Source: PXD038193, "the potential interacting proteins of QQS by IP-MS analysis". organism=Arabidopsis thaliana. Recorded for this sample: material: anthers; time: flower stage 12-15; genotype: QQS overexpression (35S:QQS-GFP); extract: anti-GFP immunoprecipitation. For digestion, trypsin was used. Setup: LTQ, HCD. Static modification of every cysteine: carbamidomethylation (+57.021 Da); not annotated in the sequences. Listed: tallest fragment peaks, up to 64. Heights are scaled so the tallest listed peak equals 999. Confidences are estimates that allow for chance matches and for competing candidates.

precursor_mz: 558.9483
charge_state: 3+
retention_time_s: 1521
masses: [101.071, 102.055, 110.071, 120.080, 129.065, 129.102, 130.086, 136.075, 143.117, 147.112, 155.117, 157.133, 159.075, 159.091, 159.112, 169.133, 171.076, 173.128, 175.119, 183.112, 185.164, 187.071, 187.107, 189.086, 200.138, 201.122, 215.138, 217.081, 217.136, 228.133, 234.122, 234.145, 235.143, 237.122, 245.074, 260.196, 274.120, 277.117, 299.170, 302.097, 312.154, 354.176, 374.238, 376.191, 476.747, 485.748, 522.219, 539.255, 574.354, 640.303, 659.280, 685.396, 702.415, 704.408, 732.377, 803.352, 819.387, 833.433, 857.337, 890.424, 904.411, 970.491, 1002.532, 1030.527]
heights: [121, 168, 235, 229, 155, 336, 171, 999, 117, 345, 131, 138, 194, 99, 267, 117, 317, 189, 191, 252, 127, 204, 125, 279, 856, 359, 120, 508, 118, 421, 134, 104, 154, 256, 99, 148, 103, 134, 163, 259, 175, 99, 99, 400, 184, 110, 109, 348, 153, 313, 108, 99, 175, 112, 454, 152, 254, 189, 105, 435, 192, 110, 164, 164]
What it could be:
#1 TDEFVIHTPTQTASK, 90%
PTMs: none
Molecular formula: C73H115N19O26
Monoisotopic mass: 1673.8261 Da
Error: -1.8 ppm
Matched intensity: 22%
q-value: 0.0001
Measured neutral mass: 1673.823 Da
Stretches of unproven order: T1-D2, E3-I6, T8-A13
What each peak is:
- 217.08: b2+
- 147.11: y1+
- 129.10: y1-H2O+
- 189.09: a2+
- 110.07: Imm-H
- 120.08: Imm-F
- 833.43: y8+
- 476.75: y9-H2O++
- 130.09: y1-NH3+
- 102.06: Imm-E
- 101.07: Imm-Q
- 485.75: y9++
- 970.49: y9+
- 234.15: y2+